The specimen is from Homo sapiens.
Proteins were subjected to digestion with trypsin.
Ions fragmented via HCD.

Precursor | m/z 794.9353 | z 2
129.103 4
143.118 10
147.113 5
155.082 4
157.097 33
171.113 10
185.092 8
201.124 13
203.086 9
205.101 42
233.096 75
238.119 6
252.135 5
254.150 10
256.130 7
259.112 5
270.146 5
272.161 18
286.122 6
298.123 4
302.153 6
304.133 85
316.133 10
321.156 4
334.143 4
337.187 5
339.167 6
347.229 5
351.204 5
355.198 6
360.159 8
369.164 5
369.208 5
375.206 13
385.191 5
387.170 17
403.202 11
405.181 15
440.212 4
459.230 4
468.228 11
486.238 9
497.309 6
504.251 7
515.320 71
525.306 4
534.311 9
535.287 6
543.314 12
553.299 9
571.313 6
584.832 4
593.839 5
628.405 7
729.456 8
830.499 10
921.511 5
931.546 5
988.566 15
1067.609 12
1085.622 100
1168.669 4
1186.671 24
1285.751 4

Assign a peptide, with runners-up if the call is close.
TMAVTPGTTTLPATVK, probability 99%

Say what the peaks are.
129.10 (y1-18) | 143.12 (AV-28 internal) | 147.11 (y1) | 155.08 (PG internal) | 171.11 (AV internal) | 201.12 (VT internal) | 203.09 (MA internal) | 205.10 (a2) | 233.10 (b2) | 238.12 (TPG-18 internal) | 252.14 (PAT-18 internal) | 254.15 (AVT-18 internal) | 256.13 (TPG internal) | 270.15 (PAT internal) | 272.16 (AVT internal) | 286.12 (b3-18) | 302.15 (MAV internal) | 304.13 (b3) | 347.23 (y3) | 355.20 (VTPG internal) | 375.21 (a4) | 385.19 (b4-18) | 403.20 (b4) | 486.24 (b5-18) | 497.31 (y5-18) | 504.25 (b5) | 515.32 (y5) | 534.31 (y11-18(2+)) | 543.31 (y11(2+)) | 571.31 (PGTTTL internal) | 584.83 (y12-18(2+)) | 593.84 (y12(2+)) | 628.41 (y6) | 729.46 (y7) | 830.50 (y8) | 931.55 (y9) | 988.57 (y10) | 1067.61 (y11-18) | 1085.62 (y11) | 1168.67 (y12-18) | 1186.67 (y12)